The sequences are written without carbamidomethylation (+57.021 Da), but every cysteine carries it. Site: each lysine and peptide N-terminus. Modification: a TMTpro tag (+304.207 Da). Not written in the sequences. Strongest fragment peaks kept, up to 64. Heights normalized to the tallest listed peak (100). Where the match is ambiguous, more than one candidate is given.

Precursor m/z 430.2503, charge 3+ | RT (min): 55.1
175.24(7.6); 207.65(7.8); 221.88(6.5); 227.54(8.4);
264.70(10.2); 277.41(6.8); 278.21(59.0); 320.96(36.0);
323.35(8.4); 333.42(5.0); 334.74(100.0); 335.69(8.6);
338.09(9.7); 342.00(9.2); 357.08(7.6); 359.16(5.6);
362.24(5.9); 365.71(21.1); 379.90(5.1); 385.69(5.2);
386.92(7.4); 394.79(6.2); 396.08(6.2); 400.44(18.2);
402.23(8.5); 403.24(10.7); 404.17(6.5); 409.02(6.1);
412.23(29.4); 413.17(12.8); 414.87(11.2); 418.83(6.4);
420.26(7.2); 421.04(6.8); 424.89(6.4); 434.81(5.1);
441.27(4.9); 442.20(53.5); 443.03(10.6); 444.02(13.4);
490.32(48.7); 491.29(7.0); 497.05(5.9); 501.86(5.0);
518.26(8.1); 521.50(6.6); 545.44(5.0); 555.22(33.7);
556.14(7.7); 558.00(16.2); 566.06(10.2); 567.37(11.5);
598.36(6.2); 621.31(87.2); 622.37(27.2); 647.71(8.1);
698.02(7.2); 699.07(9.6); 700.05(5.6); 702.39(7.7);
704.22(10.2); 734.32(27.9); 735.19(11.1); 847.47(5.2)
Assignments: 175.24 y1, 278.21 b2++, 334.74 b3++, 400.44 b4++, 403.24 y3, 442.20 b1, 443.03 b1 isotope, 444.02 b5++, 490.32 y4, 555.22 b2, 556.14 b2 isotope, 558.00 b7++, 621.31 y5, 622.37 y5 isotope, 734.32 y6, 735.19 y6 isotope, 847.47 y7
Suggested sequence: HLLMSIDR
Match confidence: secure, 99%
Modifications: only the fixed ones
Chemical formula: C50[13C]7H98N14[15N]2O15S
Calculated monoisotopic mass: 1287.7294 Da
Precursor error: -0.2 ppm
Share of listed intensity explained: 57%
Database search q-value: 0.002
Taxon: Mus musculus
Precursor neutral mass: 1287.729 Da
Order taken from the database: I6-D7

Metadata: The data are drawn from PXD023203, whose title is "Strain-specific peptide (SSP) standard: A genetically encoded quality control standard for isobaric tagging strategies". Sample: Mus musculus. A TMTpro 16-plex reference sample built from liver proteomes of eight genetically divergent mouse strains serves as a standard to measure reporter-ion interference, using peptides carrying strain-specific missense variants. The same mixed standard was injected in triplicate with three acquisition methods (high-resolution MS2, SPS-MS3, real-time-search MS3), each with and without FAIMS ion mobility. Sample details: material: liver; mixed channels: liver from 8 mouse strains (129S1/SvImJ, A/J, C57BL/6J, CAST/EiJ, NOD/ShiLtJ, NZO/HlLtJ, PWK/PhJ, WSB/EiJ). Proteins were cut into peptides with trypsin. The instrument in this experiment was Orbitrap Eclipse; ions were fragmented by CID. Fragment masses are of low resolution, good to about 0.5 m/z.